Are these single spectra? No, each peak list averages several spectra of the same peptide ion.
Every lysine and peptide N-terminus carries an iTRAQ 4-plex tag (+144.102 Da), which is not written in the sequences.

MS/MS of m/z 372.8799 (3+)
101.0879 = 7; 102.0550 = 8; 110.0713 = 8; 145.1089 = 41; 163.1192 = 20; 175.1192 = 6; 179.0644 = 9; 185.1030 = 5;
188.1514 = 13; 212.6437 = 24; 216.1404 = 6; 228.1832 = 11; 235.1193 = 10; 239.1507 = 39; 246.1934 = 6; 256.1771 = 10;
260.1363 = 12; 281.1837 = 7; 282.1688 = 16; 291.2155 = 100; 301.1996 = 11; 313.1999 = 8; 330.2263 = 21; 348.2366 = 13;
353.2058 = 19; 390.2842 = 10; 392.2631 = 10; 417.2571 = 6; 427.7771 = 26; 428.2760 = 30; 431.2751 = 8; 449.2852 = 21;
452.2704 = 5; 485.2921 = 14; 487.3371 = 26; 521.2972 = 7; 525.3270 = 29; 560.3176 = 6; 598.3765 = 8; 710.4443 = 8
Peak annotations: y1 +K 291.2155; y2 +T 392.2631; y3 +G 449.2852; b1 +H 282.1688; b2 +A 353.2058; b3 +V 452.2704; y3-H2O 431.2751; y3-H2O^2+ 216.1404; y4-H2O 560.3176; b4-H2O 521.2972; E immonium 102.0550; H immonium 110.0713; whole tag 145.1089
What it could be:
* HAVSEGTK - 0.99
PTMs: only the fixed ones; Calculated mass: 1115.6179 Da; Residues the ladder does not order: S4-E5

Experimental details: Sample from Arabidopsis thaliana. Fragmentation type: HCD.